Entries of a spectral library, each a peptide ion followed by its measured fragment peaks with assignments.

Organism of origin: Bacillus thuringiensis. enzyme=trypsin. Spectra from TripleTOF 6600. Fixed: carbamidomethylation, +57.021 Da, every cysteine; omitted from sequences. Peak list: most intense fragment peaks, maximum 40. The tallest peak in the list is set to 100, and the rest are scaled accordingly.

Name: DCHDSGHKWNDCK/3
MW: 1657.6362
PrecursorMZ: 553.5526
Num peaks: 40
110.071 25 Imm-H
129.102 27 y1-H2O
130.086 7 y1-NH3
133.057 19
147.111 9 y1
159.083 7
248.072 6 a2
276.063 10 b2
290.113 5 y2-NH3
307.143 59 y2
391.138 7
413.122 10 b3
422.165 9 y3
469.182 18 b8++
469.745 9
528.149 11 b4
536.210 17 y4
537.194 7
543.809 10
544.266 12
547.559 6
662.300 7
722.290 46 y5
730.407 9
781.266 12 a7
809.264 12 b7
836.471 7
850.383 8
850.389 6 y6
1077.436 6
1123.439 9 b9
1131.498 10 y9
1237.483 17 b10
1246.522 9 y10
1352.512 25 b11
1383.574 7
1383.589 27 y11
1543.618 10 y12
1641.633 8
1658.639 100 prec
Est. probability: 0.99

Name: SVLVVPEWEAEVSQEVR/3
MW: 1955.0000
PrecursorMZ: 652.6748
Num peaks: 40
102.055 10 Imm-E
130.066 11
159.107 62
175.119 11 y1
185.165 10 int(VL-CO)
187.108 38 b2
199.109 7 int(PE-CO)
201.088 8 int(EA)
213.161 23 int(VL)
227.104 26 int(PE)
274.188 14 y2
300.193 60 b3
316.132 12 int(EW)
371.267 9 a4
399.260 46 b4
403.231 9 y3
413.180 18 int(PEW)
480.320 12 b5-H2O
498.330 16 b5
514.245 10
531.287 18 y4
542.226 33 int(PEWE)
613.262 21 int(PEWEA)
618.321 100 y5
641.293 8
712.343 11
717.390 59 y6
724.415 9
742.303 22 int(PEWEAE)
841.374 19
846.428 54 y7
853.440 8
917.468 78 y8
1028.500 10 y9-H2O
1046.509 31 y9
1232.591 30 y10
1361.632 9 y11
1440.669 11 y12-H2O
1458.687 57 y12
1557.755 13 y13
Est. probability: 0.99

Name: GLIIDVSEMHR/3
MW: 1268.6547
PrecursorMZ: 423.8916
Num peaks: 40
110.073 5 Imm-H
120.083 19
129.104 9
130.067 11
143.118 63 a2
147.113 8
159.092 14
171.114 20 b2
175.118 9 y1
187.107 22 int(VS)
199.182 33
201.123 9 int(ID-CO)
210.028 8
212.021 6
215.105 5 int(DV)
227.178 14
229.120 15 int(ID)
284.198 8 b3
310.177 8
312.177 7 y2
342.204 20 int(IID)
400.188 7
443.219 17 y3
496.257 13
509.249 8
537.246 18
554.269 9
572.258 15 y4
643.322 11
659.294 98 y5
659.302 6
684.315 11
758.366 58 y6
855.387 5 y7-H2O
873.389 100 y7
873.391 21
986.468 12 y8
986.478 32
1099.564 9 y9
1179.565 6
Est. probability: 0.99

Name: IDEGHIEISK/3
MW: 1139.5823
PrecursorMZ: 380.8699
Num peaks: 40
129.101 13 y1-H2O
130.086 8 y1-NH3
147.112 16 y1
199.093 6
201.124 12 a2
210.025 6
216.133 6 y2-H2O
217.081 22 int(DE-CO)
229.118 10 b2
234.143 14 y2
243.639 6
245.075 7 int(DE)
347.227 8 y3
385.219 23
389.214 6
411.158 7
439.159 15 int(DEGH)
447.738 17 y8-H2O++
476.272 15 y4
486.264 18
498.304 13
505.251 7 y9-H2O++
515.262 5
524.244 5 a5
543.289 10
548.251 5
552.248 10 b5
589.357 18 y5
644.330 6
647.340 9
656.375 7
681.283 20
726.415 14 y6
783.430 16
783.439 19 y7
794.367 12 b7
881.392 7
912.481 17 y8
1010.485 8 y9-NH3
1027.504 100 y9
Est. probability: 0.99

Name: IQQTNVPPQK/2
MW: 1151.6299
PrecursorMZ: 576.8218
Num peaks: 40
110.070 14
129.102 22 y1-H2O
130.091 8
131.117 10
136.073 8
138.056 14
147.116 8
186.078 8
195.085 8
210.023 16
225.124 14 b2-NH3
242.148 30 b2
272.126 6
275.172 8 y2
314.135 12
370.209 12 b3
372.228 12 y3
451.126 8
459.140 10
469.276 100 y4
488.221 8
520.270 12 y9++
554.407 8
568.240 8
568.336 6 y5
667.354 14
682.371 8
684.370 14 b6
688.213 6
691.350 6
775.942 6
783.434 26 y7
806.390 6
874.288 8
893.471 6 y8-H2O
894.456 18 y8-NH3
911.492 58 y8
1006.526 6 b9
1021.454 8
1022.518 7 y9-NH3
Est. probability: 0.99